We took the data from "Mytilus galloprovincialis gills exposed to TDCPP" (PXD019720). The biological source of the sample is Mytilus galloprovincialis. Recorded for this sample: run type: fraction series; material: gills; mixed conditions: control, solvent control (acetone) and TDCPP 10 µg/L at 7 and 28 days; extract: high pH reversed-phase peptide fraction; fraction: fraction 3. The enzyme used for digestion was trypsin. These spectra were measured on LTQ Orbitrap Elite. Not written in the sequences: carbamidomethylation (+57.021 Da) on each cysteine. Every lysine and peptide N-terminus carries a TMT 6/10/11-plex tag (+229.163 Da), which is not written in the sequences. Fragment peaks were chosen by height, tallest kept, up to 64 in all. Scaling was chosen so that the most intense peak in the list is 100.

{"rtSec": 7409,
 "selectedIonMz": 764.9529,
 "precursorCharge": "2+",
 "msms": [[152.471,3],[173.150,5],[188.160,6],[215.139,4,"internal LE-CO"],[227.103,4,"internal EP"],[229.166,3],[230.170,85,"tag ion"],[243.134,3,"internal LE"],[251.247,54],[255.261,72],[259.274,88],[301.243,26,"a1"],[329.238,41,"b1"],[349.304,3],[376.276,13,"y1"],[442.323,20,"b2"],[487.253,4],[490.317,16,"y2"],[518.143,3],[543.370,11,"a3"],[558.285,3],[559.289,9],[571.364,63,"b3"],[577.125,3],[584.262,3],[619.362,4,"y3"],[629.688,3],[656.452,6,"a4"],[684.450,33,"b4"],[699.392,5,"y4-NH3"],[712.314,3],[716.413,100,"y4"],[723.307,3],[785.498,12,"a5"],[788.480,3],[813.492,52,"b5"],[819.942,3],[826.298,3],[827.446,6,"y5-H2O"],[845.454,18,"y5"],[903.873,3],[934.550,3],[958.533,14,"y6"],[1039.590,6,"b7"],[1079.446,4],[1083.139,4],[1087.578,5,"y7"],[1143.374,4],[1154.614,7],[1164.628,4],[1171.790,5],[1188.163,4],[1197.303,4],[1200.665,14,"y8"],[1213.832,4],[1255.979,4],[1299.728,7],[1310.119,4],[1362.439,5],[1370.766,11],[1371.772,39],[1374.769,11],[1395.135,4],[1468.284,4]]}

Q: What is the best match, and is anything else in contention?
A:
* VLELEPENK (0.99)

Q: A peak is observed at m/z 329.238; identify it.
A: At m/z 329.238: b1, corresponding to the first residue (V), charge 1+.